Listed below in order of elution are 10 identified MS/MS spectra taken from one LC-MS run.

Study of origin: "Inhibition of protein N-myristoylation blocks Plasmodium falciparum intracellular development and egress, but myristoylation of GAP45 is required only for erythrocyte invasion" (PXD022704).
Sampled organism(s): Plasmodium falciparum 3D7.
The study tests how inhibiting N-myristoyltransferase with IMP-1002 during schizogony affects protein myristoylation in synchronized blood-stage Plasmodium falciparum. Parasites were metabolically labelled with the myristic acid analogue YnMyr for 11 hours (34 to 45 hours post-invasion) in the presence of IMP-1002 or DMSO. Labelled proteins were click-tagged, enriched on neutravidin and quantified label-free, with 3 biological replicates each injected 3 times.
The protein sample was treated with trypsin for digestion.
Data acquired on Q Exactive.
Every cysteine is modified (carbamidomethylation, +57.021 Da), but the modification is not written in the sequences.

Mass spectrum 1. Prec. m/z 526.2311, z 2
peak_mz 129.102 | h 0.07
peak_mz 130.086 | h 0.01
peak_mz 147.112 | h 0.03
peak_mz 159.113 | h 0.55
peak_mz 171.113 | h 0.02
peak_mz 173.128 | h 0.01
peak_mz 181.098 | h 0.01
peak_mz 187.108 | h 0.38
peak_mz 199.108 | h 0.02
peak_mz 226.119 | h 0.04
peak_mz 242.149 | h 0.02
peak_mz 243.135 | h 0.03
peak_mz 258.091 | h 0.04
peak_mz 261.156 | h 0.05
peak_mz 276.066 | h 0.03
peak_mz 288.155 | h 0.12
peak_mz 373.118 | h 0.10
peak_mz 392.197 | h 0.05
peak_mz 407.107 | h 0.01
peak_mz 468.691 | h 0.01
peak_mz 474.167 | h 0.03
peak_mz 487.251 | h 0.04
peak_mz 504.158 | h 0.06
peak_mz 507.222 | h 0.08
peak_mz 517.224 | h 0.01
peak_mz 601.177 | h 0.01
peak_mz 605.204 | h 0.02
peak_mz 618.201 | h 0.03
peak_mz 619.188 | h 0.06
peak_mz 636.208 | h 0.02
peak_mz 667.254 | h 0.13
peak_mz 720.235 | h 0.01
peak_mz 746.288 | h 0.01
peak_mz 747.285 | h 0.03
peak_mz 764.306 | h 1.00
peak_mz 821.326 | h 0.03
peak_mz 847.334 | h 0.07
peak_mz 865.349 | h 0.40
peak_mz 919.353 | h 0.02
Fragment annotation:
| m/z | ion |
|---|---|
| 147.112 | y1 +K |
| 261.156 | y2 +N |
| 392.197 | y3 +M |
| 507.222 | y4 +D |
| 667.254 | y5 +C |
| 764.306 | y6 +P |
| 865.349 | y7 +T |
| 187.108 | b2 +SV |
| 288.155 | b3 +T |
| 129.102 | y1-H2O |
| 130.086 | y1-NH3 |
| 746.288 | y6-H2O |
| 747.285 | y6-NH3 |
| 847.334 | y7-H2O |
| 159.113 | a2 |
| 517.224 | precursor-H2O++ |
| 171.113 | int TP-CO |
| 181.098 | int TP-H2O |
| 199.108 | int TP |
| 258.091 | int PC |
| 276.066 | int CD |
| 373.118 | int PCD |
| 407.107 | int CDM |
| 474.167 | int TPCD |
| 504.158 | int PCDM |
| 618.201 | int PCDMN |
Best candidate: SVTPCDMNK
Est. probability: 99%
Could also be: none in contention

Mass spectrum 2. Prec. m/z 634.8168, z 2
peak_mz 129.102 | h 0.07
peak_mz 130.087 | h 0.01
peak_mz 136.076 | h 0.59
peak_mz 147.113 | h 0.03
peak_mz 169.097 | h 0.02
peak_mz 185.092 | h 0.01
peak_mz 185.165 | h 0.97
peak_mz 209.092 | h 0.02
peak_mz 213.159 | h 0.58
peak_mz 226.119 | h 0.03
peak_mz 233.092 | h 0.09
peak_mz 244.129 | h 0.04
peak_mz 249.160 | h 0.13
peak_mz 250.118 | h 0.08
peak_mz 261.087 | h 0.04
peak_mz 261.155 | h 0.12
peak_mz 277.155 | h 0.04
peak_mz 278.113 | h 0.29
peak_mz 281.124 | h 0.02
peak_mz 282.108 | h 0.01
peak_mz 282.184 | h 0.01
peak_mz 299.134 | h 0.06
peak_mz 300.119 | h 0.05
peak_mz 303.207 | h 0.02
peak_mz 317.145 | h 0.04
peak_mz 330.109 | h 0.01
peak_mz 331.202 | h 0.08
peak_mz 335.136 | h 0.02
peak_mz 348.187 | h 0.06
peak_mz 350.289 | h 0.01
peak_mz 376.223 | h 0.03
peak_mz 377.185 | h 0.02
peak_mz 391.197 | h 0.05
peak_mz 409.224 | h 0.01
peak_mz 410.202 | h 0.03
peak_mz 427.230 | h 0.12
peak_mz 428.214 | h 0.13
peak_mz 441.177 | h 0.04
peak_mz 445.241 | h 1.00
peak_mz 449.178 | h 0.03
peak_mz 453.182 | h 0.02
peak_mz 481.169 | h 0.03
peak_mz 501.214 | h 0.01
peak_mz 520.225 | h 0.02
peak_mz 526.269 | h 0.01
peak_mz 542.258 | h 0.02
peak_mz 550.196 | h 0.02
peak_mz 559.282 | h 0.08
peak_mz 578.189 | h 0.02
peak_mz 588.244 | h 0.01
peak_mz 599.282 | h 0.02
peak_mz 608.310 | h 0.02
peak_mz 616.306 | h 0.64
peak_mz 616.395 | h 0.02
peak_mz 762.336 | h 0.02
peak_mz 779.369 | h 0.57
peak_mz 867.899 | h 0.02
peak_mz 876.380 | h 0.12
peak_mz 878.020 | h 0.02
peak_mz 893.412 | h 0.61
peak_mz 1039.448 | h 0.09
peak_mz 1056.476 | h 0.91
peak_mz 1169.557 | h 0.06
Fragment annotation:
| m/z | ion |
|---|---|
| 147.113 | y1 +K |
| 261.155 | y2 +N |
| 348.187 | y3 +S |
| 445.241 | y4 +P |
| 559.282 | y5 +N |
| 616.306 | y6 +G |
| 779.369 | y7 +Y |
| 893.412 | y8 +N |
| 1056.476 | y9 +Y |
| 1169.557 | y10 +L |
| 213.159 | b2 +VL |
| 376.223 | b3 +Y |
| 129.102 | y1-H2O |
| 130.087 | y1-NH3 |
| 244.129 | y2-NH3 |
| 427.230 | y4-H2O |
| 428.214 | y4-NH3 |
| 542.258 | y5-NH3 |
| 599.282 | y6-NH3 |
| 762.336 | y7-NH3 |
| 876.380 | y8-NH3 |
| 1039.448 | y9-NH3 |
| 520.225 | y9-NH3++ |
| 185.165 | a2 |
| 185.092 | int PS |
| 249.160 | int LY-CO |
| 250.118 | int YN-CO |
| 277.155 | int LY |
| 278.113 | int YN |
| 281.124 | int NPS-H2O |
| 299.134 | int NPS |
| 335.136 | int NYG |
| 391.197 | int LYN |
| 441.177 | int YNY |
| 449.178 | int NYGN |
| 136.076 | immonium Y |
Best candidate: VLYNYGNPSNK
Est. probability: 99%
Could also be: none in contention

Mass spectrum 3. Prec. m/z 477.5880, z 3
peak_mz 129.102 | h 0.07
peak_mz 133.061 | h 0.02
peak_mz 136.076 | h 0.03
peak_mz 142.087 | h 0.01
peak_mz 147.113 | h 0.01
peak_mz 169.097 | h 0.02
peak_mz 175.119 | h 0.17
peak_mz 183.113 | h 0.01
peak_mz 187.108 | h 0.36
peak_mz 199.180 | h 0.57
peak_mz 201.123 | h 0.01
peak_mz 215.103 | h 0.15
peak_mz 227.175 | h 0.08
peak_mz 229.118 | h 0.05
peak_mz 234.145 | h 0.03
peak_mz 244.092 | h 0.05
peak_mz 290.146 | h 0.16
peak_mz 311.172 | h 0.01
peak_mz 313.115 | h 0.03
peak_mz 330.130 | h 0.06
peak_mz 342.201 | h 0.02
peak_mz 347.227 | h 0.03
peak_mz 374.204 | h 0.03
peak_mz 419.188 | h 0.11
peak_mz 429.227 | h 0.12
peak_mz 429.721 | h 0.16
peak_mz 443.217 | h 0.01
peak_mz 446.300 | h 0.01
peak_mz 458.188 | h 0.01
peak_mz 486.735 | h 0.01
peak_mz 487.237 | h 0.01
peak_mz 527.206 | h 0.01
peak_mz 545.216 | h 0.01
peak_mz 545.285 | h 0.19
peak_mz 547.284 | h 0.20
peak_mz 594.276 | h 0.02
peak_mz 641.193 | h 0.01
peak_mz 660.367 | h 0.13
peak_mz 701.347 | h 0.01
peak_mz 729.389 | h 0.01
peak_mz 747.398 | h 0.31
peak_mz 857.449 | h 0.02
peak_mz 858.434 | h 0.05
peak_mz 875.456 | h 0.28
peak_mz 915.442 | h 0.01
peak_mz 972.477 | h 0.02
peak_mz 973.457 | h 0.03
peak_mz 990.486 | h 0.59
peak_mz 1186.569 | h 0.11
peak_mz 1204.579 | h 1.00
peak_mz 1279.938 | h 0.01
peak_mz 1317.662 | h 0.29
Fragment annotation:
| m/z | ion |
|---|---|
| 175.119 | y1 +R |
| 290.146 | y2 +D |
| 419.188 | y3 +E |
| 547.284 | y4 +K |
| 660.367 | y5 +L |
| 747.398 | y6 +S |
| 374.204 | y6++ |
| 875.456 | y7 +Q |
| 990.486 | y8 +D |
| 545.285 | y9++ +V |
| 1204.579 | y10 +D |
| 1317.662 | y11 +I |
| 227.175 | b2 +II |
| 342.201 | b3 +D |
| 729.389 | y6-H2O |
| 857.449 | y7-H2O |
| 858.434 | y7-NH3 |
| 429.227 | y7-H2O++ |
| 429.721 | y7-NH3++ |
| 972.477 | y8-H2O |
| 973.457 | y8-NH3 |
| 486.735 | y8-H2O++ |
| 487.237 | y8-NH3++ |
| 1186.569 | y10-H2O |
| 594.276 | y10-NH3++ |
| 199.180 | a2 |
| 183.113 | int SL-H2O |
| 187.108 | int DV-CO |
| 201.123 | int SL |
| 215.103 | int DV |
| 229.118 | int ID |
| 244.092 | int DQ |
| 330.130 | int DVD |
| 458.188 | int DVDQ |
Best candidate: IIDVDQSLKEDR
Est. probability: 99%
Could also be: none in contention

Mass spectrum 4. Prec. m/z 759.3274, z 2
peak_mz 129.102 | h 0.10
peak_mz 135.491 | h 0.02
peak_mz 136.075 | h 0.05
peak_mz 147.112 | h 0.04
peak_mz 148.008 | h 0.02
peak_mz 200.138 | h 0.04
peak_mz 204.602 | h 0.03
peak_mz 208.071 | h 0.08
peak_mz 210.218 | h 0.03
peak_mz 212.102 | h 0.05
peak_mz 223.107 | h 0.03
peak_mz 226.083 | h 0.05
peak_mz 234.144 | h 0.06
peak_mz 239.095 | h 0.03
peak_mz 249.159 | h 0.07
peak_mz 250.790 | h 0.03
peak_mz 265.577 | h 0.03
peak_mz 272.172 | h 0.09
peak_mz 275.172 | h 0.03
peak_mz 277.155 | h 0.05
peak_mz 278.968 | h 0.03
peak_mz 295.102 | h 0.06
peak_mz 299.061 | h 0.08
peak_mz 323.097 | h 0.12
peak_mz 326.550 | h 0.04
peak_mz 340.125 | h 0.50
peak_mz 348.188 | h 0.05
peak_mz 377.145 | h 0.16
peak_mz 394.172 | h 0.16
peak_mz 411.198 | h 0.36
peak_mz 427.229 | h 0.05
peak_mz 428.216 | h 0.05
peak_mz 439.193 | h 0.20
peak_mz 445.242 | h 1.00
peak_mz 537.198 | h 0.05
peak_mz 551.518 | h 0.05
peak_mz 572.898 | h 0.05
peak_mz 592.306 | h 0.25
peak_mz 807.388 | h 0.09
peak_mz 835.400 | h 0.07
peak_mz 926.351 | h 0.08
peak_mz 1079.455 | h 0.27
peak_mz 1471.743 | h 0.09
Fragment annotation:
| m/z | ion |
|---|---|
| 147.112 | y1 +K |
| 234.144 | y2 +S |
| 348.188 | y3 +N |
| 445.242 | y4 +P |
| 592.306 | y5 +F |
| 835.400 | y7 +NE |
| 1079.455 | y9 +DE |
| 226.083 | b2 +(-17.03)-QN |
| 340.125 | b3 +N |
| 439.193 | b4 +V |
| 926.351 | b8 |
| 129.102 | y1-H2O |
| 427.229 | y4-H2O |
| 428.216 | y4-NH3 |
| 208.071 | b2-H2O |
| 323.097 | b3-NH3 |
| 537.198 | b5-NH3 |
| 411.198 | a4 |
| 212.102 | int PN |
Best candidate: (-17.03)-QNNVDENEFPNSK
Est. probability: 99%
Could also be: none in contention

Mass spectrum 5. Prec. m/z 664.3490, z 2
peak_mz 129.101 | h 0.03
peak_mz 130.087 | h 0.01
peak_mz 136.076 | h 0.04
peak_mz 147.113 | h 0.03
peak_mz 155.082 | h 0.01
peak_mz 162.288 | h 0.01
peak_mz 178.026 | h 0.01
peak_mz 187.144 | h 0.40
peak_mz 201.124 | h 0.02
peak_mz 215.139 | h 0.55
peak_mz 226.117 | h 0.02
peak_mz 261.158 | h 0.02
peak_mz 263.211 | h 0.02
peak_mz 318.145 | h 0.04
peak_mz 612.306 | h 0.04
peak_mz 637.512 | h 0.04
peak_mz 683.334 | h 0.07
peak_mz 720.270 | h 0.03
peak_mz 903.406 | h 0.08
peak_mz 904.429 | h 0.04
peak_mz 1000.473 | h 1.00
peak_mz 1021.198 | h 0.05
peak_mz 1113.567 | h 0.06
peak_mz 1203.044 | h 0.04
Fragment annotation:
| m/z | ion |
|---|---|
| 147.113 | y1 +K |
| 261.158 | y2 +N |
| 612.306 | y5 +SYT |
| 683.334 | y6 +A |
| 903.406 | y8 +GY |
| 1000.473 | y9 +P |
| 1113.567 | y10 +I |
| 215.139 | b2 +TL |
| 129.101 | y1-H2O |
| 130.087 | y1-NH3 |
| 187.144 | a2 |
| 155.082 | int PG |
| 318.145 | int PGY |
| 136.076 | immonium Y |
Best candidate: TLIPGYASYTNK
Est. probability: 99%
Could also be: none in contention

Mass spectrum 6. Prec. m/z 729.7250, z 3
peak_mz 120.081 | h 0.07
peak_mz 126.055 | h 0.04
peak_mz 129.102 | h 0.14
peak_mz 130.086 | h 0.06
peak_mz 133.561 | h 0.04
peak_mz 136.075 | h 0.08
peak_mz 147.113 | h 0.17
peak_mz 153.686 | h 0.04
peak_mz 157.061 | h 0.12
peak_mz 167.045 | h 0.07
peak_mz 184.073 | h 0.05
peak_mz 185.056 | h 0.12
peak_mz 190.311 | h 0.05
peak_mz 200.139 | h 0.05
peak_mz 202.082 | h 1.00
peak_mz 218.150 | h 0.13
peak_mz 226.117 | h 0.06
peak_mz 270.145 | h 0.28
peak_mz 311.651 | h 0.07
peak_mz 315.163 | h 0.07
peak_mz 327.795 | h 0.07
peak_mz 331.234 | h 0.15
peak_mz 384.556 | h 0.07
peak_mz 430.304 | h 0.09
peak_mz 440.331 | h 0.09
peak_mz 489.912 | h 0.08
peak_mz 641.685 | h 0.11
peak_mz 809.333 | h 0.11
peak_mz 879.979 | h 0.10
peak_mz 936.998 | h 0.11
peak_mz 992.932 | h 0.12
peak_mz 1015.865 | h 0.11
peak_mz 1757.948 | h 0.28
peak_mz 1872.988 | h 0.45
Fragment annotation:
| m/z | ion |
|---|---|
| 147.113 | y1 +K |
| 218.150 | y2 +A |
| 331.234 | y3 +L |
| 430.304 | y4 +V |
| 1757.948 | y16 |
| 1872.988 | y17 +D |
| 936.998 | y17++ |
| 202.082 | b2 +SN |
| 315.163 | b3 +L |
| 129.102 | y1-H2O |
| 130.086 | y1-NH3 |
| 200.139 | y2-H2O |
| 184.073 | b2-H2O |
| 185.056 | b2-NH3 |
Best candidate: SNLDSSNLNEINKNTLVLAK
Est. probability: 90%
Could also be: none in contention

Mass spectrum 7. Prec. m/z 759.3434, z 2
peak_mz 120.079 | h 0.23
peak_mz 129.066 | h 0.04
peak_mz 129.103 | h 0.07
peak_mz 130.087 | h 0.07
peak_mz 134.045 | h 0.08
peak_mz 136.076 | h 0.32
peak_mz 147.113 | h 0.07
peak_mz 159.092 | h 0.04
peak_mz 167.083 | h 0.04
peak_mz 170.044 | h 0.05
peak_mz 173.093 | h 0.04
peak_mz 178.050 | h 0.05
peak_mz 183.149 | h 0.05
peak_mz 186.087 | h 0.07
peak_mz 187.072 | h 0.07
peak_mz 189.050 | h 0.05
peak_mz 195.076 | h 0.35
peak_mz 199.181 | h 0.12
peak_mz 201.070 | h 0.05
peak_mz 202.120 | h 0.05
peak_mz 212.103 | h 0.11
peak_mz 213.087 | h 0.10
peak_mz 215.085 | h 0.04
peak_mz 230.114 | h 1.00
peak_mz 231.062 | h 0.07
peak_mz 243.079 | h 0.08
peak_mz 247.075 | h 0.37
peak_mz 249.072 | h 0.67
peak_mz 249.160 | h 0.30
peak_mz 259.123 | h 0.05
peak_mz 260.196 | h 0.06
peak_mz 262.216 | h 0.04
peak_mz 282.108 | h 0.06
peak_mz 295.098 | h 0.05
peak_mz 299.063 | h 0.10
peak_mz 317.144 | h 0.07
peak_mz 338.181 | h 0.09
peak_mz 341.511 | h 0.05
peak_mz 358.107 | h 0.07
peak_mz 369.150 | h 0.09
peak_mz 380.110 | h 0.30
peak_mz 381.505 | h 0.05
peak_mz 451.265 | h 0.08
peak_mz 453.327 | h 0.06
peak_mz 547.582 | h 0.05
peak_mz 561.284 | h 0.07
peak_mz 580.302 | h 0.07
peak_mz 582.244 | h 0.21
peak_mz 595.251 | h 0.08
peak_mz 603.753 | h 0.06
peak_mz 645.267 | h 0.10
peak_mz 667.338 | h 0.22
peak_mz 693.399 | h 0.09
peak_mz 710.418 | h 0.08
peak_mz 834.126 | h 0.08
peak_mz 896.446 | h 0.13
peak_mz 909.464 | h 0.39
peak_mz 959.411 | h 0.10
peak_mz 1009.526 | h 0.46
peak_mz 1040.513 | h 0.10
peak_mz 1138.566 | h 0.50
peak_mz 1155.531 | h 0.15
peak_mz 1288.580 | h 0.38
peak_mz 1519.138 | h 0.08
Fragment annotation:
| m/z | ion |
|---|---|
| 134.045 | y1 +D |
| 249.072 | y2 +D |
| 380.110 | y3 +M |
| 959.411 | y8 |
| 1288.580 | y11 +SEL |
| 230.114 | b2 +TQ |
| 317.144 | b3 +S |
| 896.446 | b8 |
| 1009.526 | b9 +L |
| 1138.566 | b10 +E |
| 231.062 | y2-H2O |
| 212.103 | b2-H2O |
| 213.087 | b2-NH3 |
| 561.284 | b10-NH3++ |
| 202.120 | a2 |
| 247.075 | int MD |
| 338.181 | int LSH |
| 451.265 | int LSHL |
Best candidate: TQSELSHLLEMDD
Est. probability: 99%
Could also be: none in contention

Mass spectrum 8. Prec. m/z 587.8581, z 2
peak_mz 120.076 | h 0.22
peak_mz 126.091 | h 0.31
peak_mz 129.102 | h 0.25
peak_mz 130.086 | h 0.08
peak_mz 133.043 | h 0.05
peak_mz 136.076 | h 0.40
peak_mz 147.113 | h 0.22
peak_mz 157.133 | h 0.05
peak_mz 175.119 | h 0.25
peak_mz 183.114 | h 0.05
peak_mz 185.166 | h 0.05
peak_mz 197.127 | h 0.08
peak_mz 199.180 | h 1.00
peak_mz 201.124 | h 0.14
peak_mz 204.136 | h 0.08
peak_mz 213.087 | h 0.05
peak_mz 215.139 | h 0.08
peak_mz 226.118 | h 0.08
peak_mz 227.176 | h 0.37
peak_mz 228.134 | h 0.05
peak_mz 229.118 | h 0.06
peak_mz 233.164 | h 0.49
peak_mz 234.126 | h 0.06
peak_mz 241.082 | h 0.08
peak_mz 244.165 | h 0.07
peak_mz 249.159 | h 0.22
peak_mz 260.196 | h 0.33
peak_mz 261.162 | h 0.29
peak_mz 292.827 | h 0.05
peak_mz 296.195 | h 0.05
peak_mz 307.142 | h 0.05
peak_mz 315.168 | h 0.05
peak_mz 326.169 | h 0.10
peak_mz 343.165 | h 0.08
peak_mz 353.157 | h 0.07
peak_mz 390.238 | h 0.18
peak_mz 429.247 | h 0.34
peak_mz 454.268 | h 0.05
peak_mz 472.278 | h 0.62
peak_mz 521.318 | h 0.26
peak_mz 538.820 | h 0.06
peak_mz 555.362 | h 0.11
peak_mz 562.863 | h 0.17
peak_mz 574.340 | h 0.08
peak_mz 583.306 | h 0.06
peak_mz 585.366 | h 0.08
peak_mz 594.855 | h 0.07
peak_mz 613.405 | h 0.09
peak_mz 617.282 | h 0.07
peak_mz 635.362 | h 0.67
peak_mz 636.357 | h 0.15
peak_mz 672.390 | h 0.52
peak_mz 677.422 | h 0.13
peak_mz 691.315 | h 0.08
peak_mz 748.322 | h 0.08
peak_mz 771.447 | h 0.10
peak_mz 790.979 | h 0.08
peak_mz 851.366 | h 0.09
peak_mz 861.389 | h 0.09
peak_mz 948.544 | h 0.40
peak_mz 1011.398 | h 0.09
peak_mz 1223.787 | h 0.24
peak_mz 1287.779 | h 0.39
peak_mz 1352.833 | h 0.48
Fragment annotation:
| m/z | ion |
|---|---|
| 147.113 | y1 +K |
| 260.196 | y2 +L |
| 472.278 | y4 +PD |
| 585.366 | y5 +L |
| 672.390 | y6 +S |
| 948.544 | y8 +YI |
| 227.176 | b2 +LI |
| 390.238 | b3 +Y |
| 129.102 | y1-H2O |
| 130.086 | y1-NH3 |
| 454.268 | y4-H2O |
| 199.180 | a2 |
| 326.169 | int LPD |
| 136.076 | immonium Y |
Best candidate: LIYISLPDLK
Est. probability: 99%
Could also be: none in contention

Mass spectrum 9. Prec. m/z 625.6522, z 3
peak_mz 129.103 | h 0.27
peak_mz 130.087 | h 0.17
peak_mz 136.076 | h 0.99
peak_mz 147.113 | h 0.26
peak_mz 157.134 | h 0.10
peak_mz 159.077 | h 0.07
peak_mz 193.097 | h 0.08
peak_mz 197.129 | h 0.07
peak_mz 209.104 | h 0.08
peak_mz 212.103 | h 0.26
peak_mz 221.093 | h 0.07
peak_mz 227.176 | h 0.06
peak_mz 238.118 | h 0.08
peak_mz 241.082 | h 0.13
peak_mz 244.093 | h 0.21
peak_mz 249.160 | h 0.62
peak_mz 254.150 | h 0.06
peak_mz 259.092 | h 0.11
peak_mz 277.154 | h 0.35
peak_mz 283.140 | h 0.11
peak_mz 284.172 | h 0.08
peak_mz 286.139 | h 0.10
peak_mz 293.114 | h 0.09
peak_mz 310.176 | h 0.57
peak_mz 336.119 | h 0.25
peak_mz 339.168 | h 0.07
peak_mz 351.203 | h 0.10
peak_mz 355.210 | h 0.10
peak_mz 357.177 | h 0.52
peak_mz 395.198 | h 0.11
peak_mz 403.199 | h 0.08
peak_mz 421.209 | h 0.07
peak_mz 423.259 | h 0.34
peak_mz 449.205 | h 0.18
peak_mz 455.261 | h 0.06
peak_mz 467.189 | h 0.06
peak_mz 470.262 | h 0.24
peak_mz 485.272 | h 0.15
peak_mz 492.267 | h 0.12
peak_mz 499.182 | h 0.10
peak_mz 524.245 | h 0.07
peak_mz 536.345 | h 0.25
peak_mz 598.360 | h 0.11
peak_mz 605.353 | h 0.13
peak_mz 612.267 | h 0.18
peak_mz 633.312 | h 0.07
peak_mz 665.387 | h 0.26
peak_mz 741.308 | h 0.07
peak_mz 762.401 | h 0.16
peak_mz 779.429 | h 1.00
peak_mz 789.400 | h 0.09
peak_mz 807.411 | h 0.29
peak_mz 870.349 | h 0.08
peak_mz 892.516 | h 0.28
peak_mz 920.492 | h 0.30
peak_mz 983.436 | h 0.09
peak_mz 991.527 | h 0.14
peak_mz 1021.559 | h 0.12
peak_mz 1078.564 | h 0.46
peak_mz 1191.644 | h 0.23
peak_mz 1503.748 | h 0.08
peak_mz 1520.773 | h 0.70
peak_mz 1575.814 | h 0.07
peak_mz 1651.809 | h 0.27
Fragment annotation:
| m/z | ion |
|---|---|
| 147.113 | y1 +K |
| 310.176 | y2 +Y |
| 423.259 | y3 +L |
| 536.345 | y4 +L |
| 665.387 | y5 +E |
| 779.429 | y6 +N |
| 892.516 | y7 +I |
| 1021.559 | y8 +E |
| 277.154 | b2 +YL |
| 983.436 | b8 |
| 129.103 | y1-H2O |
| 130.087 | y1-NH3 |
| 762.401 | y6-NH3 |
| 249.160 | a2 |
| 193.097 | int GY-CO |
| 221.093 | int GY |
| 227.176 | int LI |
| 241.082 | int EE-H2O |
| 244.093 | int NE |
| 259.092 | int EE |
| 286.139 | int IDG |
| 293.114 | int YE |
| 336.119 | int DGY |
| 339.168 | int EIN-H2O |
| 357.177 | int EIN |
| 449.205 | int IDGY |
| 470.262 | int INEL |
| 136.076 | immonium Y |
Best candidate: YLIDGYEEINELLYK
Est. probability: 99%
Could also be: none in contention
Probably co-isolated: KVADALTNAVAHVDDMPNALSALSDLHAHK, charge 5, m/z 625.72; its peaks: y2 284.172, y3 355.210, b5 485.272, y4 492.267, b6 598.360, y5 605.353, y7 807.411, y8 920.492, y9 991.527, y10 1078.564, b12 1191.644, b15 1520.773, b16 1651.809

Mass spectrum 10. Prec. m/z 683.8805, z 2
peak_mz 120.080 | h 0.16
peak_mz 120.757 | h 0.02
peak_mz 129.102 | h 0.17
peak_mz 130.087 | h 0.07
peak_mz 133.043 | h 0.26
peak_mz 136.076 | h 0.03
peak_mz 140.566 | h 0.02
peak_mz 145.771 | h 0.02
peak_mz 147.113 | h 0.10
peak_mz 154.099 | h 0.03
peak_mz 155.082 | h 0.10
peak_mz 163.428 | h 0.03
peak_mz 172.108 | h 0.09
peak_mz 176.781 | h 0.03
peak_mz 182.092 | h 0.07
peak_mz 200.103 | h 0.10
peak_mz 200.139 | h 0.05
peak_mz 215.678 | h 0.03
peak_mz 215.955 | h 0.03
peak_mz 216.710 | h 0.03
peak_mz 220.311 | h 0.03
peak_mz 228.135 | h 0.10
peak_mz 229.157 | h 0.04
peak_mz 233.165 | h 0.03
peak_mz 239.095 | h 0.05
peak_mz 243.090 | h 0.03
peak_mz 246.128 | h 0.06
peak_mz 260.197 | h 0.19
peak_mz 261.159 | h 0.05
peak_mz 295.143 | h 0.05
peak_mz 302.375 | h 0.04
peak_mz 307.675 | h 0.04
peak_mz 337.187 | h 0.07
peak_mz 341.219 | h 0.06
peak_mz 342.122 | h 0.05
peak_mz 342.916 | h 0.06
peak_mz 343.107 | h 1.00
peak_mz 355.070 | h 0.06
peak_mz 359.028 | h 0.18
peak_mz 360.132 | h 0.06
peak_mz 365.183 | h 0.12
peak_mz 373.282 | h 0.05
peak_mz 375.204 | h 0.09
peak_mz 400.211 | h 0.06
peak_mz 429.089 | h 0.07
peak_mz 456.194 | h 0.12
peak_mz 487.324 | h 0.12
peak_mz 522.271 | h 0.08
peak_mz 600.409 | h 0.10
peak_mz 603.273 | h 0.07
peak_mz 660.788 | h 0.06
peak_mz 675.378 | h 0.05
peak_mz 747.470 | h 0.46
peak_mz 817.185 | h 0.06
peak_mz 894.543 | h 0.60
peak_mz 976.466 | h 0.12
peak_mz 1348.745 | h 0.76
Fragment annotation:
| m/z | ion |
|---|---|
| 147.113 | y1 +K |
| 260.197 | y2 +L |
| 373.282 | y3 +I |
| 487.324 | y4 +N |
| 600.409 | y5 +L |
| 747.470 | y6 +F |
| 894.543 | y7 +F |
| 200.103 | b2 +QA |
| 360.132 | b3 +C |
| 129.102 | y1-H2O |
| 130.087 | y1-NH3 |
| 182.092 | b2-H2O |
| 342.122 | b3-H2O |
| 343.107 | b3-NH3 |
| 456.194 | b4-NH3 |
| 976.466 | b8-H2O |
| 172.108 | a2 |
| 200.139 | int LN-CO |
| 228.135 | int LN |
| 233.165 | int LF-CO |
| 261.159 | int LF |
| 295.143 | int FF |
| 341.219 | int LNI |
| 375.204 | int FLN |
| 522.271 | int FFLN |
| 120.080 | immonium F |
| 133.043 | immonium C(cam) |
Best candidate: QACLFFLNILK
Est. probability: 99%
Could also be: none in contention